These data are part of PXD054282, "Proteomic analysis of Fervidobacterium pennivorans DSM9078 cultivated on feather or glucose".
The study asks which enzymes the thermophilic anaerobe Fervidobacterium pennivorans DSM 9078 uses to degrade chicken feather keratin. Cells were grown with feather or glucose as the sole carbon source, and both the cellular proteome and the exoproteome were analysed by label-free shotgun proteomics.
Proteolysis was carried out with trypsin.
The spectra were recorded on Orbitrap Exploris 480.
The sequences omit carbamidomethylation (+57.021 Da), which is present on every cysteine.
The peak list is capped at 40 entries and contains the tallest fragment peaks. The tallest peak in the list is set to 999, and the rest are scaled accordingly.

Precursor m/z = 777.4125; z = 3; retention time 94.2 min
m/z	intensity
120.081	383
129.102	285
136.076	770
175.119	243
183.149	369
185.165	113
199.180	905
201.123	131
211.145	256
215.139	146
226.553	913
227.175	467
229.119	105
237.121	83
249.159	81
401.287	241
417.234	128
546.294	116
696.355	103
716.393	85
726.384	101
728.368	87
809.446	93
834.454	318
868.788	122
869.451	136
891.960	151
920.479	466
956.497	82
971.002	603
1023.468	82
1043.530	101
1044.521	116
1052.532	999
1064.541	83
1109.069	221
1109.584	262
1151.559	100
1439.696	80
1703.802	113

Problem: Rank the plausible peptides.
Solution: ILYTGDIVMNRVEFYDIIR, very strong

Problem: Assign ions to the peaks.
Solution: Imm-F at 120.081 | Imm-Y at 136.076 | y1 at 175.119 | a2 at 199.180 | internal DI-CO at 201.123 | b2 at 227.175 | internal DI at 229.119 | y3 at 401.287 | y11^2 at 728.368 | y13^2 at 834.454 | y14^2 at 891.960 | y15^2 at 920.479 | y16^2 at 971.002 | y17-H2O^2 at 1043.530 | y17^2 at 1052.532 | y18^2 at 1109.069